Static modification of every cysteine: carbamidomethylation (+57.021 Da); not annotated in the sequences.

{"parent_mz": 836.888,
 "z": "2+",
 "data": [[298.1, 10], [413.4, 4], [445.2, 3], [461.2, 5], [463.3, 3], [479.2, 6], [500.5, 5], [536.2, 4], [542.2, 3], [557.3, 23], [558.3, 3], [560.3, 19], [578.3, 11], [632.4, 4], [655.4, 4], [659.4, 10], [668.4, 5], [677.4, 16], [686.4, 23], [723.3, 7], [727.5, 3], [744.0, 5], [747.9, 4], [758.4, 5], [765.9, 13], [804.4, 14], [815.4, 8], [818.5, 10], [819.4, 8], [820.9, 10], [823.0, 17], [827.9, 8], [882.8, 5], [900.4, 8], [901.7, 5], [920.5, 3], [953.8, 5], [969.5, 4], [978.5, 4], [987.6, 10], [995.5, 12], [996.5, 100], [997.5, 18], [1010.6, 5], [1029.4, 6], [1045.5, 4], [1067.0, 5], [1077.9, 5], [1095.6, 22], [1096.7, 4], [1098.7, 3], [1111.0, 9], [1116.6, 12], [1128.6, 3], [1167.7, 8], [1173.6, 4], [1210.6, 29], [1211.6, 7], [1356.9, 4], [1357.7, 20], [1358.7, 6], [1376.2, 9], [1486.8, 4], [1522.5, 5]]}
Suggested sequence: VSEFDVYFEGSDFK(+4.03)
Assignment confidence: 99%
Modifications: a SILAC label on K14
Calculated mass: 1671.7606 Da
Share of listed intensity explained: 64%
Bond coverage: 9 of 13
Protein match: Protein SHQ1 homolog (SHQ1, Q6PI26)
Observed mass: 1671.761 Da
Residues the ladder does not order: V1-S2, Y7-F8, D12-K14
Annotated peaks: y8 (996.5) | y10 (1210.6) | y5 (557.3) | y6 (686.4) | y9 (1095.6) | y11 (1357.7) | b5-H2O (560.3) | y8 isotope (997.5) | b6 (677.4) | b9 (1116.6) | b5 (578.3) | b6-H2O (659.4) | b3-H2O or y2 (298.1) | b8 (987.6) | p-H2O^2 (827.9) | y7-H2O (815.4) | y10 isotope (1211.6) | y11 isotope (1358.7) | y4 (500.5) | y12^2 (744.0) | y6-H2O (668.4) | y9 isotope (1096.7) | b8-H2O (969.5) | y8-H2O (978.5) | y3 (413.4) | y12 (1486.8) | b10 (1173.6) | b4-H2O (445.2) | b4 (463.3) | y5 isotope (558.3)

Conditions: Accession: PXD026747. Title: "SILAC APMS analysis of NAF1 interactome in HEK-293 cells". Sample source (organism): Homo sapiens. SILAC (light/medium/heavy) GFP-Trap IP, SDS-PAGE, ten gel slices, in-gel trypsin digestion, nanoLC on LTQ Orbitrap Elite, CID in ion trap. Sample details: strain: Flp-In T-REx 293; material: cells; time: 3 h induction. The proteins had been digested by trypsin. Acquired on LTQ Orbitrap Elite. Fragment masses are of low resolution, good to about 0.5 m/z.